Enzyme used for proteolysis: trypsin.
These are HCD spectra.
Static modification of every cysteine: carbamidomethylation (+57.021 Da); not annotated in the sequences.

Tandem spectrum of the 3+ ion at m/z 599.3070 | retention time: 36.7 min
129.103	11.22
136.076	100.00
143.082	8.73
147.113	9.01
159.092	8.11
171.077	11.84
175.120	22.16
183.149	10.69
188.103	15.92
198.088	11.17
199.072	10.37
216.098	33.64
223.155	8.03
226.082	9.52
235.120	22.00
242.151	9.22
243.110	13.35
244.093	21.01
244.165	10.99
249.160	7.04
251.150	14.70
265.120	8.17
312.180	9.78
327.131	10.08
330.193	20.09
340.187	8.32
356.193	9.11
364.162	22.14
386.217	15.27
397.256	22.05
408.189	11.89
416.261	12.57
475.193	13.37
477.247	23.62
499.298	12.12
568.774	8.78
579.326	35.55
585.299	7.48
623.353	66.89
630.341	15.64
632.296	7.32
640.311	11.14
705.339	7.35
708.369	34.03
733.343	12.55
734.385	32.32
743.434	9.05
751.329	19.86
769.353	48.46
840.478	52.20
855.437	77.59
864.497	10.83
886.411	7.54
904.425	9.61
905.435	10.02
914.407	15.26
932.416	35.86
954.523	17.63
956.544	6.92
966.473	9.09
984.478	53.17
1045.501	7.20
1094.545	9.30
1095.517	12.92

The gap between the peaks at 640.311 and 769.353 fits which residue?
Spacing 129.042 -> glutamate (E), residue mass 129.043.

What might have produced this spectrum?
HPLEYEYLQPEHLK (99%)

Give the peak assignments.
y(1)-H2O (129.103) | immonium Y (136.076) | y(1) (147.113) | b(2) (235.120) | y(5)(2+) (312.180) | b(3)-H2O (330.193) | internal-PLE (340.187) | internal-PEH (364.162) | y(3) (397.256) | b(4) (477.247) | y(5) (623.353) | internal-PLEYE (632.296) | b(5) (640.311) | y(6)-NH3 (734.385) | b(6) (769.353) | y(7) (864.497) | a(7) (904.425) | a(7) M+1 (905.435) | b(7)-H2O (914.407) | b(7) (932.416) | b(8) (1045.501)

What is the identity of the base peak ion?
m/z 136.076 is assigned as immonium Y, that is, the immonium ion of tyrosine.

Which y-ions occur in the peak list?
y1, y3, y5 and y7.

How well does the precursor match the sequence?
The mass error is +2.8 ppm, as the calculated m/z is 599.3053.

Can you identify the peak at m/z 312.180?
The peak at m/z 312.180 is the ion y(5)(2+), which here means the last 5 residues (PEHLK), charge 2+.